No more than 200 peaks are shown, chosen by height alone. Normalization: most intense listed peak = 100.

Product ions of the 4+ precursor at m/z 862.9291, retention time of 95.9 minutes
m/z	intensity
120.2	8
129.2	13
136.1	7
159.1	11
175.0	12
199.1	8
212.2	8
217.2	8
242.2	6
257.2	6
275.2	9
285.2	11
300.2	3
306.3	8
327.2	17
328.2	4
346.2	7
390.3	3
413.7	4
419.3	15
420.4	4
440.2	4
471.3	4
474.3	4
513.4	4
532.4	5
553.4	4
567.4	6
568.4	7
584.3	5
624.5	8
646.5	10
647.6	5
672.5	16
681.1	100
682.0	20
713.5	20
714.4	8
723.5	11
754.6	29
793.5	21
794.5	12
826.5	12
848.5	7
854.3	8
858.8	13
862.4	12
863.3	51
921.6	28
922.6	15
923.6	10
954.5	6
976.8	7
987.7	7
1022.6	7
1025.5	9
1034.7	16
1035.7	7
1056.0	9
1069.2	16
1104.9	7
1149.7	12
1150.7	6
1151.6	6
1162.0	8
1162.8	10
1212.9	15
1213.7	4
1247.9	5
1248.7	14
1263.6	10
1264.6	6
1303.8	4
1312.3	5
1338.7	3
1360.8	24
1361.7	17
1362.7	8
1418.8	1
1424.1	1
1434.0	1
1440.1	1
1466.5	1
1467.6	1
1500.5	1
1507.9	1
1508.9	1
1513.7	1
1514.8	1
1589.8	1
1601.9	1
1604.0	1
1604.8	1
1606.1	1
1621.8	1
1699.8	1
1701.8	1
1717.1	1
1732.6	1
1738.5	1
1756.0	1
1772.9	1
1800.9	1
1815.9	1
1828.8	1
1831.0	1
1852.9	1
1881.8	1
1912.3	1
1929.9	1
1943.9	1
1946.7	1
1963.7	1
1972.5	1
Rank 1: HFGELEIQATWYEKLHEWEDALVAYDKK
ID confidence: near certain
Modified residues: none; Elemental formula: C161H230N38O47; Error: +2.8 ppm; Matched intensity: 24%; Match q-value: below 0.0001; From protein: Serine/threonine-protein kinase mTOR (MTOR, P42345); Position in protein: 1439-1466; Observed mass: 3447.687 Da
Fragment annotation:
* 713.5 = b6
* 1069.2 = y17 2+
* 1212.9 = y19 2+
* 129.2 = y1-H2O
* 826.5 = b7
* 1149.7 = b18 2+
* 159.1 = W immonium
* 285.2 = b2
* 723.5 = y6
* 275.2 = y2
* 1025.5 = b9
* 120.2 = F immonium
* 1162.0 = y18 2+
* 714.4 = b6 M+1
* 624.5 = y5
* 1022.6 = y9
* 136.1 = Y immonium
* 954.5 = b8
* 1312.3 = y21 2+
* 584.3 = b5
* 553.4 = y4
* 513.4 = b9 2+
* 471.3 = b4
* 413.7 = b7 2+
* 390.3 = y3

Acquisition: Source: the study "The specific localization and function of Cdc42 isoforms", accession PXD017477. Source species: Homo sapiens. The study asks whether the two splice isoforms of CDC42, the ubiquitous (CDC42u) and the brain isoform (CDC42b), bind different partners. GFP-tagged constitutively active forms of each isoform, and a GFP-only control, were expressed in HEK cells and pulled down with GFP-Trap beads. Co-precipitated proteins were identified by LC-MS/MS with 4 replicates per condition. Conditions of this sample: strain: HEK; material: cell lysate; extract: GFP-Trap immunoprecipitation, on-bead trypsin/LysC digest; time: 2 days after transfection. Proteolysis was carried out with trypsin. Acquisition details: instrument Orbitrap Fusion, fragmentation HCD. Low-resolution MS/MS; allow 0.5 m/z on fragment masses.